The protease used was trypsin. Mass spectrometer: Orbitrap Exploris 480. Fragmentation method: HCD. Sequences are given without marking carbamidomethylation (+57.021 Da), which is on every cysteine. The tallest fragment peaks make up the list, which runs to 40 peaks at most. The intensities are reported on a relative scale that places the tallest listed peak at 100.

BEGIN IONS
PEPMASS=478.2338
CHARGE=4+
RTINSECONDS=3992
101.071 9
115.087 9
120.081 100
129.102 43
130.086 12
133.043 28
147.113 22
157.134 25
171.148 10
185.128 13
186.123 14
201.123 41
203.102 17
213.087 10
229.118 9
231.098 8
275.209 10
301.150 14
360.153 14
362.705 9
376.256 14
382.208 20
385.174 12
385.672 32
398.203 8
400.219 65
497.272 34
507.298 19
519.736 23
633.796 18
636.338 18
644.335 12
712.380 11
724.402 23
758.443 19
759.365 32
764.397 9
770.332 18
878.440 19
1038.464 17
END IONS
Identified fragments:
mz,ion
101.071,immonium Q
120.081,immonium F
129.102,y1-H2O
130.086,y1-NH3
133.043,immonium C(cam)
147.113,y1
186.123,GK internal
201.123,DI-CO internal
229.118,DI internal
275.209,y2
301.150,b3
360.153,PFD internal
376.256,y3
382.208,b4-H2O
400.219,b4
497.272,b5
507.298,y4
519.736,y8²⁺
633.796,y10²⁺
636.338,y5
644.335,b6
759.365,b7
764.397,y6
878.440,y7
1038.464,y8
Possible sequences:
1. N[Deamidated]GKVPFDICNQEMTKK	98%
Modifications: deamidation on N1 | Intensity explained: 73%